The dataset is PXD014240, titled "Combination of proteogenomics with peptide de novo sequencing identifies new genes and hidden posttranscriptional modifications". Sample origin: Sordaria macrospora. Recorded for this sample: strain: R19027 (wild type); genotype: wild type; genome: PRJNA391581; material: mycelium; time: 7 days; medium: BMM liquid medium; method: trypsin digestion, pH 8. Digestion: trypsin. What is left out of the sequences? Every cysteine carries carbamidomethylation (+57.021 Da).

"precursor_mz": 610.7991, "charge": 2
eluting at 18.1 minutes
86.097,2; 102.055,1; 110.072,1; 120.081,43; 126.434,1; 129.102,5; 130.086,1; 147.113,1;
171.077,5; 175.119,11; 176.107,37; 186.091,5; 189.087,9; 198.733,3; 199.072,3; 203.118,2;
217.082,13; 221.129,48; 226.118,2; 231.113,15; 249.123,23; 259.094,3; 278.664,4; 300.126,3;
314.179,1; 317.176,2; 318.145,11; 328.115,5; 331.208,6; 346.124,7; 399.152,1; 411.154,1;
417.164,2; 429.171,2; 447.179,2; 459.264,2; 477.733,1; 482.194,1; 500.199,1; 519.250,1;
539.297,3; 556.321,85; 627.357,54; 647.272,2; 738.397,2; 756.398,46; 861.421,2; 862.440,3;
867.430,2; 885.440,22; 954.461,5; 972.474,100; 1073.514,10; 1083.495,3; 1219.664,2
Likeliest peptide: FTSEEAPQGVR
Estimated probability: 99%
PTMs: none
Bonds covered: 9 of 10
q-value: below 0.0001
Protein match: Arp2/3 complex 34 kDa subunit (SMACR_00432, A0A8S8ZUI1)
Measured neutral mass: 1219.584 Da
Fragment ions: 102.055 is immonium E; 120.081 is immonium F; 171.077 is int TS-H2O; 175.119 is y1; 189.087 is int TS; 199.072 is int SE-H2O; 217.082 is int SE; 221.129 is a2; 226.118 is int PQ; 231.113 is b2-H2O; 249.123 is b2; 259.094 is int EE; 278.664 is y5^2; 314.179 is y6^2; 318.145 is b3-H2O; 328.115 is int SEE-H2O; 331.208 is y3; 346.124 is int SEE; 417.164 is int SEEA; 459.264 is y4; 477.733 is y9-H2O^2; 539.297 is y5-NH3; 556.321 is y5; 627.357 is y6; 647.272 is b6-H2O; 756.398 is y7; 867.430 is y8-H2O; 885.440 is y8; 954.461 is y9-H2O; 972.474 is y9; 1073.514 is y10